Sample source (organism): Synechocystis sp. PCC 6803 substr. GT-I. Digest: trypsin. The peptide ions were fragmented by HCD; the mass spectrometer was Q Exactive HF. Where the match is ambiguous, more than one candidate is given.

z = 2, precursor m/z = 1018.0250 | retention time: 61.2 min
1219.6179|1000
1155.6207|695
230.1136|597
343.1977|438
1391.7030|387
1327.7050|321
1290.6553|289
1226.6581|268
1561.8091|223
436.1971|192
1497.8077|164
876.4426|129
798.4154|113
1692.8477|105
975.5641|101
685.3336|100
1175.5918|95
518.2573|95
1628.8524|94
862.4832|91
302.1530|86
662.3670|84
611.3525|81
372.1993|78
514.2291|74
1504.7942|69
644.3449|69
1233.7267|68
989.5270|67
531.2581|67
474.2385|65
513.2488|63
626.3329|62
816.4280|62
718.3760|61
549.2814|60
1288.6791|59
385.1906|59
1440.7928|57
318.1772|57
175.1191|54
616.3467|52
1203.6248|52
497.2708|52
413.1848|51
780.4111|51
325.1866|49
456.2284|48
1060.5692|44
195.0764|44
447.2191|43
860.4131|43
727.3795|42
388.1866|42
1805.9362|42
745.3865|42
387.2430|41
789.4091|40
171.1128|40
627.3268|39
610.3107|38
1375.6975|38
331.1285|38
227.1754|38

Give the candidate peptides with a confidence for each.
1. TQLMGLTAPEMTVLIGGM[+15.9949]R (0.99)

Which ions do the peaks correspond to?
internal-GL 171.1128, y1+ 175.1191, internal-LI 227.1754, b2+ 230.1136, internal-LMG 302.1530, b3-H2O+ 325.1866, b3+ 343.1977, y4-CH4SO+ 372.1993, y4+ 436.1971, b4-H2O+ 456.2284, b4+ 474.2385, b5-H2O+ 513.2488, b5-NH3+ 514.2291, b5+ 531.2581, y5+ 549.2814, y11++ 610.3107, a6+ 616.3467, b6-H2O+ 626.3329, b6+ 644.3449, y6+ 662.3670, b7-H2O+ 727.3795, b7+ 745.3865, b8-H2O+ 798.4154, b8+ 816.4280, y8+ 862.4832, y11-CH4SO+ 1155.6207, y11+ 1219.6179, y12-CH4SO+ 1226.6581, y12+ 1290.6553, y13-CH4SO+ 1327.7050, y13+ 1391.7030, y14-CH4SO+ 1440.7928, y15-CH4SO+ 1497.8077, y14+ 1504.7942, y15+ 1561.8091, y16-CH4SO+ 1628.8524, y16+ 1692.8477, y17+ 1805.9362

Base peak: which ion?
m/z 1219.6179 is y11+: the last 11 residues (PEMTVLIGGMR), charge 1+.